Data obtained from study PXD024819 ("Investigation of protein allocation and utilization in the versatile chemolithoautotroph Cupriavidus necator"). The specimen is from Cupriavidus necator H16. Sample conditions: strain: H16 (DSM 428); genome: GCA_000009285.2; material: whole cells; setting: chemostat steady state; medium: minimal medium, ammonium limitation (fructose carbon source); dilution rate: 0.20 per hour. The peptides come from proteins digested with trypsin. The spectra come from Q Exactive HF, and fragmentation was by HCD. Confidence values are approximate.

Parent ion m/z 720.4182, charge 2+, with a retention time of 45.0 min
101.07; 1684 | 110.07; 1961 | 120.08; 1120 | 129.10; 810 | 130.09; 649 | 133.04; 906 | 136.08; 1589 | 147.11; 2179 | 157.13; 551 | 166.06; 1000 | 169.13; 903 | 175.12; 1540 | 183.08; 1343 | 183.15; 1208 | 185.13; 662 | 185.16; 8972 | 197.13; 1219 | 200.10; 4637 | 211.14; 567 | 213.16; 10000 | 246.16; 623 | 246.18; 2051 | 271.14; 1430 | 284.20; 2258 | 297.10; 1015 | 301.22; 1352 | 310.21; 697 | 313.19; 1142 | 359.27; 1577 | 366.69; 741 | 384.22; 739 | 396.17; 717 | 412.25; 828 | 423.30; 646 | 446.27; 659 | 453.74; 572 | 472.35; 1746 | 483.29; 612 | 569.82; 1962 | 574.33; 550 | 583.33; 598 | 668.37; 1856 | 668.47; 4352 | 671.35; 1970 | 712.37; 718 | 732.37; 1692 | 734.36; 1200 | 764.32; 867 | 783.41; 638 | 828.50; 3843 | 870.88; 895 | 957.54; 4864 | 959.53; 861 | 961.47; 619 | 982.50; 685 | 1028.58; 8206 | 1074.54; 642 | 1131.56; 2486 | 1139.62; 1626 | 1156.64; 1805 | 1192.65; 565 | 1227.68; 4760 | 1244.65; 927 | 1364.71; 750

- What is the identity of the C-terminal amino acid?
  Residue: lysine (K).

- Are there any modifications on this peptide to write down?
  Yes. What should be reported: carbamidomethylation on C7.

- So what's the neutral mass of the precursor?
  M = (m/z − 1.00728) × 2 = 1438.822 Da.

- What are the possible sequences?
  VLAQAEC(cam)PVLLVK
Match confidence: 0.99
Alternative assignments: nothing close

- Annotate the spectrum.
  147.11 is y1; 246.18 is y2; 359.27 is y3; 472.35 is y4; 668.47 is y6; 828.50 is y7; 957.54 is y8; 1028.58 is y9; 1156.64 is y10; 1227.68 is y11; 213.16 is b2; 284.20 is b3; 412.25 is b4; 483.29 is b5; 129.10 is y1-H2O; 130.09 is y1-NH3; 1139.62 is y10-NH3; 569.82 is y10-H2O 2+; 185.16 is a2; 157.13 is int. LA-CO; 169.13 is int. PV-CO; 185.13 is int. LA; 197.13 is int. PV; 200.10 is int. AQ; 271.14 is int. AQA; 310.21 is int. PVL; 313.19 is int. LAQ; 384.22 is int. LAQA; 423.30 is int. PVLL; 101.07 is Q immonium; 133.04 is C(cam) immonium

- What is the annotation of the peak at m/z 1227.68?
  The identity of the m/z 1227.68 peak is y11: the last 11 residues (AQAECPVLLVK), charge 1+.

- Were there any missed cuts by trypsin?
  None were missed.

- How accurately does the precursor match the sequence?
  The expected m/z is 720.4182, making the error +0.1 ppm.

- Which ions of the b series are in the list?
  b2, b3, b4 and b5.